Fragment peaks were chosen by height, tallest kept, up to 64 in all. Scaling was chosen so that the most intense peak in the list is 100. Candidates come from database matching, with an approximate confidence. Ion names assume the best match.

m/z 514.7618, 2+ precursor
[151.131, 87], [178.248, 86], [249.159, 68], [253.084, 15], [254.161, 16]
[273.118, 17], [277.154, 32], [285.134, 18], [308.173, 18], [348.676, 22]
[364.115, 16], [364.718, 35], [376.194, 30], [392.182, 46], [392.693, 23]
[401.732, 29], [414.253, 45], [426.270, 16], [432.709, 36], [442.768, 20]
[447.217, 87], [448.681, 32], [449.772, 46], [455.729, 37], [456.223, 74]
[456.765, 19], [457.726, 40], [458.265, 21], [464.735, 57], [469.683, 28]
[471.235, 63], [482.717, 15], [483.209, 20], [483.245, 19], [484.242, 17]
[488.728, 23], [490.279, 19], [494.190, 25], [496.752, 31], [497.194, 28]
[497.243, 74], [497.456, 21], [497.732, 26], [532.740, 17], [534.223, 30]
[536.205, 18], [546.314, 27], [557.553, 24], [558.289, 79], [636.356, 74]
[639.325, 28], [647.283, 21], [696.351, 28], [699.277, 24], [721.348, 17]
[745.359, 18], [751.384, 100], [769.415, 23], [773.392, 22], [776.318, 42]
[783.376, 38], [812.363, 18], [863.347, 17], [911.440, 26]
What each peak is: 558.289 y6; 721.348 y7; 308.173 b3; 471.235 b4; 639.325 b6; 696.351 b7; 348.676 b7^2; 783.376 b8; 911.440 b9; 456.223 b9^2; 447.217 b9-H2O^2; 273.118 int. GSQ
Likeliest peptide: AHVYPAGSQV, probability 0.99
Modified residues: none
Calculated mass: 1027.5087 Da
Mass error: +0.3 ppm
Intensity explained: 23%
From protein: Eukaryotic translation initiation factor 4 gamma 1 (EIF4G1, Q04637)
Species: Homo sapiens
Observed mass: 1027.509 Da
Order not shown by the fragments: A1-V3, P5-A6
Looks chimeric with: LYDQPRHV (2+, m/z 514.27): 277.154 b2; 392.182 b3; 636.356 y5; 751.384 y6; 773.392 b6

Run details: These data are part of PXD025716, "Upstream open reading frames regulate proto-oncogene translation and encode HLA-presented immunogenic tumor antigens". Origin (species): Homo sapiens. Sample details: material: CD34-enriched hematopoietic progenitor cells from mobilized blood; clinical group: benign (no hematological malignancy); extract: HLA class I peptides (W6/32 immunoaffinity); method: nano-LC-MS/MS, Orbitrap Fusion Lumos, CID, positive. No digest: the peptides were measured without adding a protease. The data were collected using CID fragmentation.